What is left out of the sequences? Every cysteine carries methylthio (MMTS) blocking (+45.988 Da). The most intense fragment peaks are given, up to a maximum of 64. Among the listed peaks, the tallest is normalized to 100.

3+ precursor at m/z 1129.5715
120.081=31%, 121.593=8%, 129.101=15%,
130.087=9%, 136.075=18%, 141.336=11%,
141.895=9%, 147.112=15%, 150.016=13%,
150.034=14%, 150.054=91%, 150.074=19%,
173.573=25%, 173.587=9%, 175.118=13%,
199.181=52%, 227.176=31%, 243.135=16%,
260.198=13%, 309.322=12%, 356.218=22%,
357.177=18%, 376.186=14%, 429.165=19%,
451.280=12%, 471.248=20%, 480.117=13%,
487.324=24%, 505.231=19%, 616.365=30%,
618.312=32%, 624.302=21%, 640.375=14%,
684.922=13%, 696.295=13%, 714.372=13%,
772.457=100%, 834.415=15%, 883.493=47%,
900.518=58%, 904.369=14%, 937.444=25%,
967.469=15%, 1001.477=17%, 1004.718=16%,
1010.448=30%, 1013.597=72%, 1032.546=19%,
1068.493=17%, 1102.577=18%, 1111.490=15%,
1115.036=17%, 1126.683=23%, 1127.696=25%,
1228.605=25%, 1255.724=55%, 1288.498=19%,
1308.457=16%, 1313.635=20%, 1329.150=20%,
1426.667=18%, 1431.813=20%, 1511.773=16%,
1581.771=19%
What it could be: {"LLEDFISDVEHQLQCSDIEILQGVENIIK": "90%"}
Calculated mass: 3385.6785 Da | Precursor mass error: +4.2 ppm | Share of listed intensity explained: 52% | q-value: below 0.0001 | Residues the ladder does not order: I6-Q12, L13-Q14, C15-I18, G23-V24, N26-I27
Interpreted peaks: y1 at 147.112 | y2 at 260.198 | y4 at 487.324 | y5 at 616.365 | y7 at 772.457 | y8 at 900.518 | y9 at 1013.597 | y10 at 1126.683 | y11 at 1255.724 | b2 at 227.176 | b3 at 356.218 | b4 at 471.248 | b5 at 618.312 | b12 at 1426.667 | b14++ at 834.415 | y1-H2O at 129.101 | y1-NH3 at 130.087 | y8-NH3 at 883.493 | a2 at 199.181 | int LE at 243.135 | int ENI at 357.177 | int DFI at 376.186 | int LEDF at 505.231 | Imm-F at 120.081 | y10 M+1 at 1127.696

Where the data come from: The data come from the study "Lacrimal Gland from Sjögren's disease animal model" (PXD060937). Source species: Mus musculus. Recorded for this sample: material: lacrimal gland; strain: NOR/LtJ (NOD-derived); health: Sjögren's disease model (dry eye); time: 38 weeks of age; extract: urea lysate, S-Trap tryptic digest. The protein sample was treated with trypsin for digestion. For these measurements the instrument was Orbitrap Fusion ETD and fragmentation was done by HCD.